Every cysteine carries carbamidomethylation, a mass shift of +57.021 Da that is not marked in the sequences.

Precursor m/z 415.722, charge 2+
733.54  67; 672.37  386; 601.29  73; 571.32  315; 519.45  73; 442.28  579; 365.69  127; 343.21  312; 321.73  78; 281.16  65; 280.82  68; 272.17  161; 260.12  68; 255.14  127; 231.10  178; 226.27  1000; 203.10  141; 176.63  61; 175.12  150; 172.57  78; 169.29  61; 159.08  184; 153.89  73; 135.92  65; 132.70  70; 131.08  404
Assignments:
175.12 → y1 +R
272.17 → y2 +P
343.21 → y3 +A
442.28 → y4 +V
571.32 → y5 +E
672.37 → y6 +T
159.08 → b2 +SA
260.12 → b3 +T
255.14 → y2-NH3
131.08 → a2
203.10 → internal TE-CO
231.10 → internal TE
Interpretation: SATEVAPR
Match confidence: almost certain
Calculated mass: 829.4294 Da | Matched intensity: 61% | Protein match: CR057 protein (CHLRE_03g172300v5, Q84X74) | Species: Chlamydomonas reinhardtii | Cleavage: one end was not made by the enzyme | Residues whose order the peaks leave open: S1-A2

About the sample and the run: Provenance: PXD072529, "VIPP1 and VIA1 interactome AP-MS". Species listed for the study: Synechocystis sp. PCC 6803 and Chlamydomonas reinhardtii. The study identifies interaction partners of the chloroplast protein VIA1 and the thylakoid remodelling factor VIPP1, using FLAG and anti-VIPP1 co-immunoprecipitation with mass spectrometry in Chlamydomonas reinhardtii under standard and high light, in wild type and via1 backgrounds, with bead-only or untagged controls. A FLAG IP of a tagged VIA1 ortholog in Synechocystis sp. PCC 6803 tests conservation. Experimental condition: extract: co-immunoprecipitation eluate, in-gel trypsin digest. The sample was digested using trypsin. Which fragmentation method? HCD.